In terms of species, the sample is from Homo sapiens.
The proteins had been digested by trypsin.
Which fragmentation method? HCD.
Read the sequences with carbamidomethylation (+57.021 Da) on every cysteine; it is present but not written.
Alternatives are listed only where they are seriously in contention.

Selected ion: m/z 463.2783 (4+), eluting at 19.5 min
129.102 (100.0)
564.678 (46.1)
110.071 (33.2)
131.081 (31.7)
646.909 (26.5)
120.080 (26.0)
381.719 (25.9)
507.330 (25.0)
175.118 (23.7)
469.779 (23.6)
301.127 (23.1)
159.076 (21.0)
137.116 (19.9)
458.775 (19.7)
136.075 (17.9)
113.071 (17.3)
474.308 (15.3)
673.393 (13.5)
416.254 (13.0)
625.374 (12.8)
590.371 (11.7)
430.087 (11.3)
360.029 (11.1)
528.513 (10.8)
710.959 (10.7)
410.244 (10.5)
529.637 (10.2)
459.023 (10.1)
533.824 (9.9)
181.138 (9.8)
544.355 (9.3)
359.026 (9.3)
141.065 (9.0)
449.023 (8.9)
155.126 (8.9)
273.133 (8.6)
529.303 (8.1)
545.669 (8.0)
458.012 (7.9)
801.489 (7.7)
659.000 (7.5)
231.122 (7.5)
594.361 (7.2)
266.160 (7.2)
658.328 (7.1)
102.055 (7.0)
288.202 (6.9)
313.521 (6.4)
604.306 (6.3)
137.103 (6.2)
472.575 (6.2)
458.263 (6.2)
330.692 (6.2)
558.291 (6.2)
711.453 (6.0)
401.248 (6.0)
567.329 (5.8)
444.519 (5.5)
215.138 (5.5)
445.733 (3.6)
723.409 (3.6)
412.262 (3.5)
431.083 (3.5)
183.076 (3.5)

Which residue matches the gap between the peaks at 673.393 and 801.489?
That is a gap of 128.096, so it matches lysine (K) (residue mass 128.095).

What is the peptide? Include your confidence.
GTGDVKLLKHKEKGAIR [0.99]

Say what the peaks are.
m/z 102.055: E immonium
m/z 110.071: H immonium
m/z 131.081: a2
m/z 141.065: b2-H2O
m/z 159.076: b2
m/z 175.118: y1
m/z 266.160: KH internal
m/z 288.202: y2
m/z 313.521: y8^3+
m/z 401.248: y7^2+
m/z 416.254: y4
m/z 449.023: y16^4+
m/z 458.775: precursor-H2O^4+
m/z 459.023: precursor-NH3^4+
m/z 469.779: y8^2+
m/z 474.308: y12^3+
m/z 507.330: y13^3+
m/z 533.824: y9^2+
m/z 544.355: y5
m/z 545.669: y14^3+
m/z 558.291: b6
m/z 564.678: y15^3+
m/z 590.371: y10^2+
m/z 646.909: y11^2+
m/z 673.393: y6
m/z 710.959: y12^2+
m/z 801.489: y7